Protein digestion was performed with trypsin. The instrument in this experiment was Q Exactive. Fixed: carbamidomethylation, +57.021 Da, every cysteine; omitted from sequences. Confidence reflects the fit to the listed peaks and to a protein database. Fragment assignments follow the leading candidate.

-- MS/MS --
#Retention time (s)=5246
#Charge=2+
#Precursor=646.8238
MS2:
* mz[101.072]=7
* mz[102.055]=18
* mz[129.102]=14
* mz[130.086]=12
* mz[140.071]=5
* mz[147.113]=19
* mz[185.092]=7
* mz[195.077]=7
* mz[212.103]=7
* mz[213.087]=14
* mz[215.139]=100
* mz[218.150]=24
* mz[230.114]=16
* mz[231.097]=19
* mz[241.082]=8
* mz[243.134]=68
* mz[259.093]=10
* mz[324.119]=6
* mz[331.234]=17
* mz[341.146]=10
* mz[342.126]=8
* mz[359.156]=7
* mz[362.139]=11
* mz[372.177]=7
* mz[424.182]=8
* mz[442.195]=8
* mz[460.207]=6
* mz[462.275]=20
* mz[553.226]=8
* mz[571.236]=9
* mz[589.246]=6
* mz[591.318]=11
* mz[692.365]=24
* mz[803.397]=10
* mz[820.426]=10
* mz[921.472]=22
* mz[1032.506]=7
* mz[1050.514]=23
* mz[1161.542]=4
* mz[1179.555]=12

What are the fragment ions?
  101.07 imm. Q
  102.06 imm. E
  129.10 y1-H2O
  130.09 y1-NH3
  147.11 y1
  212.10 int TQ-H2O
  213.09 int ET-H2O
  215.14 a2
  218.15 y2
  230.11 int TQ
  231.10 int ET
  241.08 int EE-H2O
  243.13 b2
  259.09 int EE
  331.23 y3
  341.15 int ETQ-H2O
  359.16 int ETQ
  362.14 int TEM
  372.18 b3
  460.21 int ETQT
  462.28 y4
  591.32 y5
  692.37 y6
  803.40 y7-NH3
  820.43 y7
  921.47 y8
  1032.51 y9-H2O
  1050.51 y9
  1161.54 y10-H2O
  1179.56 y10

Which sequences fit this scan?
IEETQTEMLAK
Match confidence: 99%
Could also be: none close

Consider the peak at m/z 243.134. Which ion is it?
The ion b2 accounts for m/z 243.134: the first 2 residues (IE), charge 1+.

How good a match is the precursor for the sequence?
A theoretical m/z of 646.8238 puts the error at +0.1 ppm.